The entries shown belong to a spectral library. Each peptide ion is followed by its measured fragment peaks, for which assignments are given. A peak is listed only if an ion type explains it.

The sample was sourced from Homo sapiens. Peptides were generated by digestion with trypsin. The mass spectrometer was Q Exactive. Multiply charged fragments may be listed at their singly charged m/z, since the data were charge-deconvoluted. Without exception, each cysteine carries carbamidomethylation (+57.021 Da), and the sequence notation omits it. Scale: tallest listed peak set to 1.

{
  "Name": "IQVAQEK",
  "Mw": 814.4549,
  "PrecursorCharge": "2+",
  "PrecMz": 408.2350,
  "mz": [101.071,129.102,130.086,143.117,147.113,171.112,200.103,200.139,214.154,225.123,228.134,230.113,240.098,242.150,258.108,258.144,276.155,299.171,329.145,386.203,387.186,404.214,428.213,457.238,458.226,475.251,574.318,684.367,685.352,702.377],
  "RelativeIntensity": [0.159,0.619,0.109,0.030,0.224,0.056,0.158,0.059,0.029,0.164,0.034,0.026,0.037,0.308,0.106,0.220,0.270,0.215,0.103,0.140,0.247,0.134,0.073,0.056,0.040,0.818,1.000,0.346,0.563,0.295],
  "ion": ["imm Q","y1-H2O","y1-NH3","int(VA-CO)","y1","int(VA)","int(AQ)","int(QV-CO)","a2","b2-NH3","int(QV)","int(QE-CO)","int(QE-H2O)","b2","int(QE)","y2-H2O","y2","int(QVA)","int(AQE)","y3-H2O","y3-NH3","y3","int(VAQE)","y4-H2O","y4-NH3","y4","y5","y6-H2O","y6-NH3","y6"]
}
Confidence: near certain

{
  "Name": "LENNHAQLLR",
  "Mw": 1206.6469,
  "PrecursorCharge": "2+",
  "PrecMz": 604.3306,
  "mz": [102.055,110.071,158.092,175.118,201.098,209.103,215.138,226.081,229.093,243.133,244.092,252.108,271.176,288.202,313.186,357.175,366.150,401.286,529.345,538.782,580.281,583.356,591.250,600.381,608.278,679.314,720.414,737.439,790.352,807.372,834.457,851.482,903.435,920.459,948.499,965.524,1077.546,1094.569,1207.656],
  "RelativeIntensity": [0.055,0.259,0.053,0.503,0.036,0.030,0.357,0.039,0.041,0.259,0.041,0.032,0.043,0.131,0.045,0.054,0.044,0.181,0.402,0.225,0.141,0.031,0.029,1.000,0.091,0.079,0.030,0.939,0.036,0.092,0.114,0.413,0.039,0.098,0.403,0.919,0.313,0.344,0.787],
  "ion": ["imm E","imm H","y1-NH3","y1","int(NN-CO)","int(HA)","a2","int(EN-H2O)","int(NN)","b2","int(EN)","int(NH)","y2-NH3","y2","int(AQL)","b3","int(NNH)","y3","y4","y9-H2O(2+)","a5","y5-NH3","b5-NH3","y5","b5","b6","y6-NH3","y6","b7-NH3","b7","y7-NH3","y7","b8-NH3","b8","y8-NH3","y8","y9-NH3","y9","p"]
}
Confidence: near certain